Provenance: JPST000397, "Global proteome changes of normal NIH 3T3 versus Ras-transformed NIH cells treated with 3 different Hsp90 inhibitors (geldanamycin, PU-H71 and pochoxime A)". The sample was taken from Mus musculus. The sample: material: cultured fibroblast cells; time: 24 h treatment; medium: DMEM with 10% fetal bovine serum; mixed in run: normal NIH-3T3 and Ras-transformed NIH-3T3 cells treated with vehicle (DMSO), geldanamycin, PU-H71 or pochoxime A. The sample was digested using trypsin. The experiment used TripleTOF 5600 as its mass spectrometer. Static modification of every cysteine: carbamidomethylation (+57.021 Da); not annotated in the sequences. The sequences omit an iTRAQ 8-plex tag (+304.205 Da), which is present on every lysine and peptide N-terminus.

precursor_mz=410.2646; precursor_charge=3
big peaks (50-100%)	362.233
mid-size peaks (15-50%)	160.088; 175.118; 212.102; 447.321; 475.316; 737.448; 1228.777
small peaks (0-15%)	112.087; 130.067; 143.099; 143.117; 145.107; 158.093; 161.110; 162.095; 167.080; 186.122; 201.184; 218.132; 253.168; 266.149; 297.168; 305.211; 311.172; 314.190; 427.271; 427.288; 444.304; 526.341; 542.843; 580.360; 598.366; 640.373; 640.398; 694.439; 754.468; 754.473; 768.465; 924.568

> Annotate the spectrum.
175.118 y1 +R; 444.304 y3 +LR; 754.468 y6 +PNV; 362.233 b1 +G; 475.316 b2 +I; 158.093 y1-NH3; 314.190 y2-NH3; 526.341 y4-NH3; 737.448 y6-NH3; 447.321 a2; 1228.777 parent; 212.102 int(PN); 311.172 int(PNV); 580.360 int(PNVLR); 112.087 imm(R-NH3); 305.211 intact tag

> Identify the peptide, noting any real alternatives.
GIPNVLRR (98%)

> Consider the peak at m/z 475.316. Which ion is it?
What appears at m/z 475.316 is b2, namely the first 2 residues (GI), charge 1+.

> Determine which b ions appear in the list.
b1 and b2.